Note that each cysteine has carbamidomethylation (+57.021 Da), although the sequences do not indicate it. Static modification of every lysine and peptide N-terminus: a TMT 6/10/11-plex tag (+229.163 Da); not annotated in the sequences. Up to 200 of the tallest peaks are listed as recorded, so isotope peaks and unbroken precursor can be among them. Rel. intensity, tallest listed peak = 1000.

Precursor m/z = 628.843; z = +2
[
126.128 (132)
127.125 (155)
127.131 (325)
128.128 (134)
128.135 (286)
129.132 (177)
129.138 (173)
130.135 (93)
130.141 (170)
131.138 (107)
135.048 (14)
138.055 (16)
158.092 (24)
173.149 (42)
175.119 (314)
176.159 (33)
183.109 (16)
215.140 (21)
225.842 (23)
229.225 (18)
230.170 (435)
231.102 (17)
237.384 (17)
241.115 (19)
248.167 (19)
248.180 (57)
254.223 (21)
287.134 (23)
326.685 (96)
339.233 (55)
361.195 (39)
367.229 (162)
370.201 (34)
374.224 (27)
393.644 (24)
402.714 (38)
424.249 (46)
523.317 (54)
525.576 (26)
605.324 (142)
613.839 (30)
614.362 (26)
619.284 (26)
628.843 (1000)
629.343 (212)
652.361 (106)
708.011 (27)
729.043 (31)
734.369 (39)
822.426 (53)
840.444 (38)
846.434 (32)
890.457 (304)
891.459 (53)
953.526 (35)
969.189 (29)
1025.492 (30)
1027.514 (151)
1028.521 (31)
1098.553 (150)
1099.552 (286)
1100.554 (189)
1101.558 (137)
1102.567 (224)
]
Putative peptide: HGVESTLER - confident
Modifications: only the fixed ones | Molecular formula: C50[13C]4H90N15[15N]O18 | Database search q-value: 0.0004 | Protein: Eukaryotic translation initiation factor 4 gamma 1 (EIF4G1, Q04637) | Species: Homo sapiens | Observed mass: 1255.671 Da
Marked peaks: 628.843 prec++ | 230.170 tag ion | 127.131 tag reporter | 175.119 y1 | 890.457 y8 | 128.135 tag reporter | 629.343 prec++ isotope | 129.132 tag reporter | 129.138 tag reporter | 130.141 tag reporter | 367.229 b1 | 127.125 tag reporter | 605.324 y5 | 128.128 tag reporter | 126.128 tag reporter | 131.138 tag reporter | 652.361 b4 | 326.685 b4++ | 130.135 tag reporter | 339.233 a1 | 523.317 b3 | 822.426 b6-H2O | 891.459 y8 isotope | 424.249 b2 | 734.369 y6 | 361.195 b5-H2O++ | 840.444 b6 | 953.526 b7 | 370.201 b5++ | 158.092 y1-NH3 | 287.134 y2-NH3 | 215.140 int(TL)

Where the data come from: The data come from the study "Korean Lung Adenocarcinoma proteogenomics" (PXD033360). This one is from Homo sapiens. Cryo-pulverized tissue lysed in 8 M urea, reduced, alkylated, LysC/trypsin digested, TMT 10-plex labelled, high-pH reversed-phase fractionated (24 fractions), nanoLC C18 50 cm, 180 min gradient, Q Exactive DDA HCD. Conditions of this sample: material: lung tissue; clinical group: never-smoker lung adenocarcinoma without EGFR or ALK alteration; extract: tryptic peptides, high-pH reversed-phase fraction, global proteome; fraction: 16. Digestion enzyme: trypsin. Setup: Q Exactive, HCD.